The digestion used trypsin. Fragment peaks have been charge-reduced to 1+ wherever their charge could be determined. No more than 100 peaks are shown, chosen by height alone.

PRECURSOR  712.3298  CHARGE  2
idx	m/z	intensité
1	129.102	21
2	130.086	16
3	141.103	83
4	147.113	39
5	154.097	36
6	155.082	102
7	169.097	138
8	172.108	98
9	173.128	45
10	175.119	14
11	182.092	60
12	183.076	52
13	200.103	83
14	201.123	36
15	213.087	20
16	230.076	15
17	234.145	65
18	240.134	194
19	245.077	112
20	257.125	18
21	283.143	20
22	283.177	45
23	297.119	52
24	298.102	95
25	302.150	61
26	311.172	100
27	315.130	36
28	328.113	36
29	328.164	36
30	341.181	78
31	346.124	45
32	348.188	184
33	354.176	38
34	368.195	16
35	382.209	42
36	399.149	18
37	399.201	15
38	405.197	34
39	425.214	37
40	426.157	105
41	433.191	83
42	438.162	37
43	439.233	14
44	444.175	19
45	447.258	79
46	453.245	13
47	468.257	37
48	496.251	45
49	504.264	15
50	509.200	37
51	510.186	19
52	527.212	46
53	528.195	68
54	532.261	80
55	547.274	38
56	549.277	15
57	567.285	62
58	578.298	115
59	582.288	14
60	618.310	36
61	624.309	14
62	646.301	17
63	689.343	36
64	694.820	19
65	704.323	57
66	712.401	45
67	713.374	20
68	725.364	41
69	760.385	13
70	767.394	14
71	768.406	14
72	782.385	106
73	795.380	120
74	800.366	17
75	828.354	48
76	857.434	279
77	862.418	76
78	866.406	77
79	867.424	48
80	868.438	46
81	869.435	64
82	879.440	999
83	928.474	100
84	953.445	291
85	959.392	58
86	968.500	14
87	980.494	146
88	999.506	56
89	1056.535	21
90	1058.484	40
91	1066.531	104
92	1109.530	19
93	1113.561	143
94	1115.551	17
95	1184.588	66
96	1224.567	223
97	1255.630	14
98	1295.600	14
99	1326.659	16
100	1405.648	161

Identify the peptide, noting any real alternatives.
1) QADETPGFMVNSK: confident

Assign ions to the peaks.
y1 147.113; y2 234.145; y3 348.188; y4 447.258; y5 578.298; y6 725.364; y7 782.385; y8 879.440; y9 980.494; y10 1109.530; y11 1224.567; y12 1295.600; b2 200.103; b3 315.130; b4 444.175; y1-H2O 129.102; y1-NH3 130.086; y6-H2O++ 354.176; y8-NH3 862.418; b2-H2O 182.092; b2-NH3 183.076; b3-H2O 297.119; b3-NH3 298.102; b4-H2O 426.157; b5-H2O 527.212; b5-NH3 528.195; b8-H2O 828.354; b9-H2O 959.392; a2 172.108; PG internal 155.082; DE internal 245.077; PGF internal 302.150; DET-H2O internal 328.113; DET internal 346.124; PGFM internal 433.191; PGFMV internal 532.261; PGFMVN internal 646.301

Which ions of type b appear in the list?
b2, b3 and b4.

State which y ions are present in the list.
y1, y2, y3, y4, y5, y6, y7, y8, y9, y10, y11 and y12.